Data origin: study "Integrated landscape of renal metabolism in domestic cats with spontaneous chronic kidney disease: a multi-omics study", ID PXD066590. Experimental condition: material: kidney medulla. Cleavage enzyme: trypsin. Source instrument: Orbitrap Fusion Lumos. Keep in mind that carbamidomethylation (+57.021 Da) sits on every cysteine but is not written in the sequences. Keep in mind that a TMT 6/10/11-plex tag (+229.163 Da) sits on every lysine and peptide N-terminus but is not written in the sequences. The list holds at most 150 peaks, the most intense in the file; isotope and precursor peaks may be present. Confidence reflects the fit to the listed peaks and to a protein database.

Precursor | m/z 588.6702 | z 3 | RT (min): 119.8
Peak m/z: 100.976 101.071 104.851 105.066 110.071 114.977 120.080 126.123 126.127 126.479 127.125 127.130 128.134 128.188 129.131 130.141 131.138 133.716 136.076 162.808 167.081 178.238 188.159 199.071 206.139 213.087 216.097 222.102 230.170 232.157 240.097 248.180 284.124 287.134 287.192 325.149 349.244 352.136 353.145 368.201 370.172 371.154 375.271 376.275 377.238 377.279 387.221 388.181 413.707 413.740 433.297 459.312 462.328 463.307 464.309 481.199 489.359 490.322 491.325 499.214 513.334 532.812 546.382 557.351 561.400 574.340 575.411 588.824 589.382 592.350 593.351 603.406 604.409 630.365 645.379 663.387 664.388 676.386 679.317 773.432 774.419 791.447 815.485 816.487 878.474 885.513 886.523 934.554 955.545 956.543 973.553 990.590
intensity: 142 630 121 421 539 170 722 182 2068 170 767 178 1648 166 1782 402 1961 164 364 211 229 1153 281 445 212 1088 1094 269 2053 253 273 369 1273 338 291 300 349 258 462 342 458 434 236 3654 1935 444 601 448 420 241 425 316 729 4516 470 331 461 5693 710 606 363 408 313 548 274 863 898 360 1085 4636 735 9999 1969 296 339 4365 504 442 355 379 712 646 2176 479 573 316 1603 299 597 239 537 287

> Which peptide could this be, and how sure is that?
FLIPN[+0.9840]ASQAESK - 0.98

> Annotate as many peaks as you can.
376.275 -> y(1); 463.307 -> y(2); 232.157 -> y(2) 2+; 592.350 -> y(3); 663.387 -> y(4); 791.447 -> y(5); 878.474 -> y(6); 377.238 -> b(1); 490.322 -> b(2); 603.406 -> b(3); 815.485 -> b(5); 886.523 -> b(6); 973.553 -> b(7); 574.340 -> y(3)-H2O; 645.379 -> y(4)-H2O; 773.432 -> y(5)-H2O; 774.419 -> y(5)-NH3; 387.221 -> y(5)-H2O 2+; 955.545 -> b(7)-H2O; 349.244 -> a(1); 462.328 -> a(2); 575.411 -> a(3); 213.087 -> int(PN[+0.9840]); 216.097 -> int(SQ); 284.124 -> int(PN[+0.9840]A); 287.134 -> int(ASQ); 371.154 -> int(PN[+0.9840]AS); 499.214 -> int(PN[+0.9840]ASQ); 101.071 -> immonium Q; 120.080 -> immonium F; 230.170 -> cleaved tag; 126.123 -> reporter ion; 126.127 -> reporter ion; 127.125 -> reporter ion; 127.130 -> reporter ion; 128.134 -> reporter ion; 129.131 -> reporter ion; 130.141 -> reporter ion; 131.138 -> reporter ion; 377.279 -> y(1) 13C; 464.309 -> y(2) 13C; 491.325 -> b(2) 13C; 593.351 -> y(3) 13C; 604.409 -> b(3) 13C; 664.388 -> y(4) 13C; 816.487 -> b(5) 13C; 956.543 -> b(7)-H2O 13C

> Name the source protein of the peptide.
14-3-3 domain-containing protein (YWHAZ, A0ABI7YZZ8), residues 104 to 115.

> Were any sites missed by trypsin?
Count: 0.

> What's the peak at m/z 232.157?
The identity of the m/z 232.157 peak is y(2) 2+: the last 2 residues (SK), charge 2+.

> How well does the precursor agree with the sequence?
The calculated value is m/z 588.6696, and the resulting error is +0.9 ppm.